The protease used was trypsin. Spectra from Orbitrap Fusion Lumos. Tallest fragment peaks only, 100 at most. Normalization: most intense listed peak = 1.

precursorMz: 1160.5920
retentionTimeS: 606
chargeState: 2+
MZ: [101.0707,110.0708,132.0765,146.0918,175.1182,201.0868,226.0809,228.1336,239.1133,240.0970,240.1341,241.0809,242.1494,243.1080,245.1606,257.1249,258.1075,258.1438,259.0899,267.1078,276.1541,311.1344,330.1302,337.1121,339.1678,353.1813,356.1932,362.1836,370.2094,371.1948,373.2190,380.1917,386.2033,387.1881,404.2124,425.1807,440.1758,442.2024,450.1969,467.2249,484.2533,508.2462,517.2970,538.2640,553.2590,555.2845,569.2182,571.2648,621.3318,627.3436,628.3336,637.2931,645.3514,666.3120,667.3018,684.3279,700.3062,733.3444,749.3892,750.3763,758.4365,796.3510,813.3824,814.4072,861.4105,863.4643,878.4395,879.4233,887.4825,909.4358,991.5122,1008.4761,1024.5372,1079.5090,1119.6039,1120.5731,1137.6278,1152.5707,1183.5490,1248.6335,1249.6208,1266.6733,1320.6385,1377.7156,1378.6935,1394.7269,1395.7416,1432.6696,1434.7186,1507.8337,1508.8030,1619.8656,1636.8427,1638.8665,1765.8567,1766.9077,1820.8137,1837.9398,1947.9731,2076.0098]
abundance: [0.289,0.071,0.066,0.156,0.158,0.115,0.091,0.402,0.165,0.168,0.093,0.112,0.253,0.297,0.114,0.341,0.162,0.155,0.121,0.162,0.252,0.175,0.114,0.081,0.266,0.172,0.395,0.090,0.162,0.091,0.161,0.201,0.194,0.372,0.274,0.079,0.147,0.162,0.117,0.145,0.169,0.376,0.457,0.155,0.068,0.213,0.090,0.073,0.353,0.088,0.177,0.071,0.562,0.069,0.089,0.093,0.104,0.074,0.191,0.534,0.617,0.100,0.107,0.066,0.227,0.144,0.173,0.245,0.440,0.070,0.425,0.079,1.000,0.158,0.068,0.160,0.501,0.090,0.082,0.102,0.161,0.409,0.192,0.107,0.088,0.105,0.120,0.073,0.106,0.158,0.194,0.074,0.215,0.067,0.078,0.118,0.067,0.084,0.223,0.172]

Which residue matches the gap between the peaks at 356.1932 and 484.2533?
The gap is 128.0601, which matches glutamine (Q), residue mass 128.0586.

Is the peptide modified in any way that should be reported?
No, none.

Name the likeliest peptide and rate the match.
LNQQAEELQEIHEIQLQEK [0.99]

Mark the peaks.
101.0707 imm Q; 110.0708 imm H; 201.0868 int. AE; 228.1336 b2; 239.1133 int. HE-CO; 240.0970 int. QE-H2O; 241.0809 int. EE-H2O; 242.1494 int. LQ; 243.1080 int. NQ; 257.1249 int. QQ; 258.1075 int. QE; 258.1438 y2-H2O; 259.0899 int. EE; 267.1078 int. HE; 276.1541 y2; 330.1302 int. AEE; 339.1678 b3-NH3; 356.1932 b3; 362.1836 int. EIH-H2O; 370.2094 int. QLQ; 380.1917 int. EIH; 386.2033 y3-H2O; 387.1881 y3-NH3; 404.2124 y3; 442.2024 int. NQQA; 467.2249 b4-NH3; 484.2533 b4; 508.2462 int. QEIH; 517.2970 y4; 538.2640 b5-NH3; 555.2845 b5; 627.3436 y5-H2O; 628.3336 y5-NH3; 645.3514 y5; 666.3120 b6-H2O; 667.3018 b6-NH3; 684.3279 b6; 758.4365 y6; 796.3510 b7-NH3; 813.3824 b7; 887.4825 y7; 909.4358 b8-NH3; 1024.5372 y8; 1119.6039 y9-H2O; 1137.6278 y9; 1183.5490 b10; 1248.6335 y10-H2O; 1249.6208 y10-NH3; 1266.6733 y10; 1377.7156 y11-NH3; 1394.7269 y11; 1395.7416 y11 iso1; 1507.8337 y12; 1636.8427 y13; 1947.9731 y16-NH3; 2076.0098 y17-NH3

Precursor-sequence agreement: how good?
Theoretical m/z = 1160.5926, thus error = -0.5 ppm.

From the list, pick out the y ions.
y2, y3, y4, y5, y6, y7, y8, y9, y10, y11, y12 and y13.

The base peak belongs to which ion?
At m/z 1024.5372 the ion is y8, which denotes the last 8 residues (HEIQLQEK), charge 1+.